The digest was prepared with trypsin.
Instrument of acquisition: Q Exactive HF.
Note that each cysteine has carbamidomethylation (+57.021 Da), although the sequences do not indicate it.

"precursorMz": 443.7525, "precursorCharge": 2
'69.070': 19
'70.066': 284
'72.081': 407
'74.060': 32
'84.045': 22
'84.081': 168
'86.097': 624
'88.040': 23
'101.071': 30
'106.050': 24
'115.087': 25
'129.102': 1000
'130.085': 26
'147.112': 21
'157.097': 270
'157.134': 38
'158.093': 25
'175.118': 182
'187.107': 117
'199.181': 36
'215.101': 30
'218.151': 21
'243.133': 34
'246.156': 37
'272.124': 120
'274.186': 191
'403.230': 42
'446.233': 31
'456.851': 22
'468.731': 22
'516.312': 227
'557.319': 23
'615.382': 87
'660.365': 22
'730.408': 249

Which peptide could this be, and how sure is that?
1. GVDVLEVR (prob. 99%)

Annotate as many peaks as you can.
| m/z | ion |
|---|---|
| 72.081 | immonium V |
| 84.045 | immonium E-H2O |
| 86.097 | immonium L/I |
| 88.040 | immonium D |
| 129.102 | a(2) |
| 157.097 | b(2) |
| 158.093 | y(1)-NH3 |
| 175.118 | y(1) |
| 187.107 | internal VD-CO |
| 215.101 | internal VD |
| 243.133 | internal LE |
| 272.124 | b(3) |
| 274.186 | y(2) |
| 403.230 | y(3) |
| 516.312 | y(4) |
| 615.382 | y(5) |
| 730.408 | y(6) |

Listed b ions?
b2 and b3.

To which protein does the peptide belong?
Sugar ABC transporter substrate-binding protein (F6W70_01485, A0AAD3ZYM7, Microbacterium maritypicum), residues 91 to 98; number of other genes with the same peptide: 1.